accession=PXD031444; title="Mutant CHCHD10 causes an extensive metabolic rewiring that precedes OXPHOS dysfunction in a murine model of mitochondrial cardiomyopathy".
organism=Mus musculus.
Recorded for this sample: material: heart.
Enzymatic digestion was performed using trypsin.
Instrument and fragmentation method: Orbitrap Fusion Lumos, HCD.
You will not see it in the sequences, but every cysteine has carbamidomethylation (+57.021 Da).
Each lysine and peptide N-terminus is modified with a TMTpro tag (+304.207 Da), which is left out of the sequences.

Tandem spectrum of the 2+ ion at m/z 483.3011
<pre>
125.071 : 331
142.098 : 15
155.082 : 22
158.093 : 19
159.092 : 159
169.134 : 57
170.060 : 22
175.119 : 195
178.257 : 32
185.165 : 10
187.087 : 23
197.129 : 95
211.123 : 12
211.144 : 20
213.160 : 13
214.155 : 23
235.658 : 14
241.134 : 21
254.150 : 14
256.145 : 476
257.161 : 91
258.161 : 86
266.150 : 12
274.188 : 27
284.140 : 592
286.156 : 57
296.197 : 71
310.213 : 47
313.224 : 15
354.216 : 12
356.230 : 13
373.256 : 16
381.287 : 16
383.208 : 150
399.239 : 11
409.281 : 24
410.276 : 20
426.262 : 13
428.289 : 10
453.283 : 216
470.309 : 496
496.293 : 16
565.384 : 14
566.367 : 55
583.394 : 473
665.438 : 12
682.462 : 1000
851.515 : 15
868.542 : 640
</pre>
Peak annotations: nothing assigned
Peptide matches: unidentified